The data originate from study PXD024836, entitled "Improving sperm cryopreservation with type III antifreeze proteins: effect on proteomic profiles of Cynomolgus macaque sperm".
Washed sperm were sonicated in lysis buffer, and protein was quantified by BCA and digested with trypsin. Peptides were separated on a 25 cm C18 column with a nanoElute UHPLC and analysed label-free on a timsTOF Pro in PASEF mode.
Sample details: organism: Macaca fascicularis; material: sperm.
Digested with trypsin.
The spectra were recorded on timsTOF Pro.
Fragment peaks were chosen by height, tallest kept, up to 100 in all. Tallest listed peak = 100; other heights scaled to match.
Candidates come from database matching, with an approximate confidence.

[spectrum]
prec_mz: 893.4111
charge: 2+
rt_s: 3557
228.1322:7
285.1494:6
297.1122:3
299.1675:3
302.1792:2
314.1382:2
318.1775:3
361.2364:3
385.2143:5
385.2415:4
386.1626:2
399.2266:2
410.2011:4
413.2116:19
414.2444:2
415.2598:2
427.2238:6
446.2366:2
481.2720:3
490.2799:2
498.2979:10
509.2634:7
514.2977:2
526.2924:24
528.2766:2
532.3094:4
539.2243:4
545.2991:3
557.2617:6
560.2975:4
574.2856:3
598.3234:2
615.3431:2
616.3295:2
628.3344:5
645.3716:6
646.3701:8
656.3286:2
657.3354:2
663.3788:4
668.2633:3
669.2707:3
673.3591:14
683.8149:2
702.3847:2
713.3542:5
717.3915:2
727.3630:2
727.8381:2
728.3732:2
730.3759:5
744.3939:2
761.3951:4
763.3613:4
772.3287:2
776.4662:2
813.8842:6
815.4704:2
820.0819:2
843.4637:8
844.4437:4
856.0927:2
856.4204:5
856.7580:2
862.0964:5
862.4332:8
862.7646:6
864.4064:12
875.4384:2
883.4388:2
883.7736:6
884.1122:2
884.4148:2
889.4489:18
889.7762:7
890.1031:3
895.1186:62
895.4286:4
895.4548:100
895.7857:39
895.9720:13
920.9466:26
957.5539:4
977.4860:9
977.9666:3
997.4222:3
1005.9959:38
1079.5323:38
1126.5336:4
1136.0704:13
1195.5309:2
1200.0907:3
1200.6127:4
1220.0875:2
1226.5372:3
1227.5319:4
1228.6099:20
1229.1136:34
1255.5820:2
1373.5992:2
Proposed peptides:
- ALDLFTQDTLEMC(cam)TK 0.90
Mods: carbamidomethylation on C13
Monoisotopic mass: 1784.8325 Da
Intensity explained: 6%
Cleavages seen: 5 of 14
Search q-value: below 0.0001
Order not fixed by the main ion series: A1-L4, T6-Q7, D8-L10, M12-K15
Ion assignments: y4+ = 539.2243; y5+ = 668.2633; y8+ = 997.4222; y10+ = 1226.5372; y11+ = 1373.5992; b5+ = 560.2975; y6-H2O+ = 763.3613; y7-H2O+ = 864.4064; a5+ = 532.3094; p-H2O++ = 884.4148; y10+ 13C = 1227.5319